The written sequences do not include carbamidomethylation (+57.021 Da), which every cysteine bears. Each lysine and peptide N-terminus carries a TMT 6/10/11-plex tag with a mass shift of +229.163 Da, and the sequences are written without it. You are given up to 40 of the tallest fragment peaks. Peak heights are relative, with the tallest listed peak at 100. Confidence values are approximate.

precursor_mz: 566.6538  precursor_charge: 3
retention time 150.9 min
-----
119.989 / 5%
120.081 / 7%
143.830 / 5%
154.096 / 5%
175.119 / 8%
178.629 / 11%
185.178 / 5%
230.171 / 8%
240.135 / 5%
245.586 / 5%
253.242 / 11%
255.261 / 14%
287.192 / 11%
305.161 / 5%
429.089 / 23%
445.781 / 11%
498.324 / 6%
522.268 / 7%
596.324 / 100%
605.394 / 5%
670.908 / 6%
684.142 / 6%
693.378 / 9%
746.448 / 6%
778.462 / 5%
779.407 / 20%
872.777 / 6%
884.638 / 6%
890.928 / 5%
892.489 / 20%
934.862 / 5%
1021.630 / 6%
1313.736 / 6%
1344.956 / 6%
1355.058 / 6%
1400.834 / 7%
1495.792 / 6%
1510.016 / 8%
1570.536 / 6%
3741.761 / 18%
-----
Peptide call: GPPDPILGVTEAFR
Reliability: 99%
PTMs: only the fixed ones
Cleavages seen: 7 of 13
Observed mass: 1696.940 Da
Termini: one end was not made by the enzyme
Matched peaks: 596.324 -> b4, 779.407 -> y7, 892.489 -> y8, 287.192 -> b1, 693.378 -> b5, 175.119 -> y1, 230.171 -> intact tag, 120.081 -> immonium F, 522.268 -> y4, 305.161 -> y2-NH3

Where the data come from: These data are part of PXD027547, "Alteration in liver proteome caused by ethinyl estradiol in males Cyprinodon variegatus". Species sampled: Cyprinodon variegatus. Recorded for this sample: run type: fraction series; material: liver; sex: male; TMT mix: 5 ethinyl estradiol 100 ng/L pools and 5 solvent control (DMSO) pools; time: 7 days exposure. Proteins were cut into peptides with trypsin. Run on LTQ Orbitrap Elite.